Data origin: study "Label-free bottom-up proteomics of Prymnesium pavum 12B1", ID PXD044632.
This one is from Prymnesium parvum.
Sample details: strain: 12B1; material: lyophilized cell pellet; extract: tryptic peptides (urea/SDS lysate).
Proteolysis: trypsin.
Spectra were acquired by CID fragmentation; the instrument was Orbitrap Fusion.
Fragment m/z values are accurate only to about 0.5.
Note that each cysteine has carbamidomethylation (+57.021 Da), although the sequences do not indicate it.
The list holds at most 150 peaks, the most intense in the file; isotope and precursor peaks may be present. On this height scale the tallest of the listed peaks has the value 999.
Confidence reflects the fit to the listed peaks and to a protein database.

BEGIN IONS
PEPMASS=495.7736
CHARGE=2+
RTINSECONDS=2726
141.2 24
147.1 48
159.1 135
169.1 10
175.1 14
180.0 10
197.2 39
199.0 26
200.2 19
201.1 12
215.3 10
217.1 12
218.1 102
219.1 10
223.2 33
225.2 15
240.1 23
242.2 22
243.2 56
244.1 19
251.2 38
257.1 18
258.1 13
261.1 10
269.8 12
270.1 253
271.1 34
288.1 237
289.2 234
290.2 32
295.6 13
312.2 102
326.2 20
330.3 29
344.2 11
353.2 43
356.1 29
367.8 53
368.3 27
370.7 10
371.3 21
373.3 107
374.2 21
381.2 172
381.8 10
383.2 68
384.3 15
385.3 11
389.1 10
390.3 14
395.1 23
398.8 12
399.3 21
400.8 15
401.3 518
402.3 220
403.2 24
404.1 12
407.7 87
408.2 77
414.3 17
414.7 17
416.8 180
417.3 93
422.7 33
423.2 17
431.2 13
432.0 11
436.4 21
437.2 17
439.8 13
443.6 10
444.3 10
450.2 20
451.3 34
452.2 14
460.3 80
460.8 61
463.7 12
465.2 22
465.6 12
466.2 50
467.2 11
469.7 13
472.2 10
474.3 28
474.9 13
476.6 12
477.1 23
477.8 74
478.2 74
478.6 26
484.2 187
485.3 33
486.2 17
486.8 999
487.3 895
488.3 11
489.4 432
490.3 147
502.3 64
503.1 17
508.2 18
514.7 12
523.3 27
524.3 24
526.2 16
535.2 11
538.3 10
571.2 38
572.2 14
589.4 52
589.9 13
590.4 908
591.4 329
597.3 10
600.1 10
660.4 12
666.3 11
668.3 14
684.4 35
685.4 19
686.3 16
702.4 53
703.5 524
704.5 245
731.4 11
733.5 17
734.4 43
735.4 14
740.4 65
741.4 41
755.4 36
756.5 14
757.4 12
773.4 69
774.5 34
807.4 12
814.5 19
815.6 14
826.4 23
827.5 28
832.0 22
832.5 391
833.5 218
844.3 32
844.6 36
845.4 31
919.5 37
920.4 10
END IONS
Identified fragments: 147.1: y1, 218.1: y2, 289.2: y3, 489.4: y5, 590.4: y6, 703.5: y7, 832.5: y8, 416.8: y8 2+, 919.5: y9, 460.3: y9 2+, 159.1: b2, 288.1: b3, 401.3: b4, 502.3: b5, 589.4: b6, 702.4: b7, 773.4: b8, 844.6: b9, 141.2: b2-H2O, 270.1: b3-H2O, 383.2: b4-H2O, 484.2: b5-H2O, 571.2: b6-H2O, 684.4: b7-H2O, 755.4: b8-H2O, 826.4: b9-H2O, 373.3: a4, 474.3: a5, 486.8: parent-H2O 2+, 485.3: b5-H2O isotope, 490.3: y5 isotope, 503.1: b5 isotope, 572.2: b6-H2O isotope, 591.4: y6 isotope, 685.4: b7-H2O isotope, 704.5: y7 isotope, 756.5: b8-H2O isotope, 774.5: b8 isotope, 833.5: y8 isotope, 920.4: y9 isotope
Peptide call: ASELTSLAAK [firm, 99%]
Modified residues: none | Calculated mass: 989.5393 Da | Backbone bonds with an ion: 9 of 9 | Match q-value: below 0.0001 | Protein: Mitochondrial-processing peptidase subunit alpha (AB1Y20_007074, A0AB34J273) | Location: 438-447 | Species: Prymnesium parvum | Precursor neutral mass: 989.533 Da | Stretches of unproven order: none